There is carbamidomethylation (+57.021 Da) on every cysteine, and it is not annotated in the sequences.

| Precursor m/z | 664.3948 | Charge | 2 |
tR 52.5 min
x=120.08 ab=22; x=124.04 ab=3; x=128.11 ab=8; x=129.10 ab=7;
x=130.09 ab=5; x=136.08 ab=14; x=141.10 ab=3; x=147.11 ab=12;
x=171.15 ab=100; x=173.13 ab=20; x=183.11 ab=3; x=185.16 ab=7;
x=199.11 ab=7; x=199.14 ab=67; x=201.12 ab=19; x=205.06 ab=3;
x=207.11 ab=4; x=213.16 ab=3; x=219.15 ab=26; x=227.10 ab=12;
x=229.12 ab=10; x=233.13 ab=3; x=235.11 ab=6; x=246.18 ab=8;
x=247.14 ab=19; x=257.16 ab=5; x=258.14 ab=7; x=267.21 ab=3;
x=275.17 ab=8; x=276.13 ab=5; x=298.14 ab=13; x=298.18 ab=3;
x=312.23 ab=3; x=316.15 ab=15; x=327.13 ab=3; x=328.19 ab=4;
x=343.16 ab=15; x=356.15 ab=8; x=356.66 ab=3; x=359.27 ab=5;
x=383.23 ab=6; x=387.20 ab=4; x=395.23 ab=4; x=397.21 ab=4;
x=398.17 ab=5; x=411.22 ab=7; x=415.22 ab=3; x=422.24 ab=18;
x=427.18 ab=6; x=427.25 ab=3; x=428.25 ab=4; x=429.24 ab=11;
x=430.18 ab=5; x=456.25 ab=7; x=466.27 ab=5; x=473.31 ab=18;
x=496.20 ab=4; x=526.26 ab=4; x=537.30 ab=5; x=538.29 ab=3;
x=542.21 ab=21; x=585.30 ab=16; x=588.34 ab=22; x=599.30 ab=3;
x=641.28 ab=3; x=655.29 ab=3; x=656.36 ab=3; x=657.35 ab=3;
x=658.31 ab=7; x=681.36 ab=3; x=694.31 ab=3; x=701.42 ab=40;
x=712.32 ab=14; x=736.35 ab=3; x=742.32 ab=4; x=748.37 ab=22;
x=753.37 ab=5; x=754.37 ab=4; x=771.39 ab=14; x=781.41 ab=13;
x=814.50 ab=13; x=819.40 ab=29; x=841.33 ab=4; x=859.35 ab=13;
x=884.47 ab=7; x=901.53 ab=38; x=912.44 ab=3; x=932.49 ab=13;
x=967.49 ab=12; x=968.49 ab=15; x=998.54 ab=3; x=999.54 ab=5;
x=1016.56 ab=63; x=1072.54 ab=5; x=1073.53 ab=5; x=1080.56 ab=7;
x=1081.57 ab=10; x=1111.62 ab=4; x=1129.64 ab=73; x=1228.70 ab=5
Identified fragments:
mz,ion
147.11,y1
246.18,y2
359.27,y3
473.31,y4
588.34,y5
701.42,y6
814.50,y7
901.53,y8
1016.56,y9
1129.64,y10
199.14,b2
312.23,b3
129.10,y1-18
130.09,y1-17
998.54,y9-18
999.54,y9-17
171.15,a2
173.13,internal SI-28
183.11,internal SI-18
185.16,internal VI-28
201.12,internal SI
213.16,internal VI
229.12,internal ID
298.14,internal IDS-18
316.15,internal IDS
328.19,internal VID
343.16,internal IDN
415.22,internal VIDS
429.24,internal IDSI
456.25,internal IIDN
What it could be:
1. VVIDSIIDNIVK [99%]
Modifications: none | Chemical formula: C60H106N14O19 | Calculated monoisotopic mass: 1326.7759 Da | Bonds covered: 10 of 11 | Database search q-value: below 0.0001 | Taxon: Saccharomyces cerevisiae

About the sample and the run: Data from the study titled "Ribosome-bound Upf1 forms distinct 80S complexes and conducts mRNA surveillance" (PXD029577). Taxonomy: Saccharomyces cerevisiae. Digestion protease: trypsin.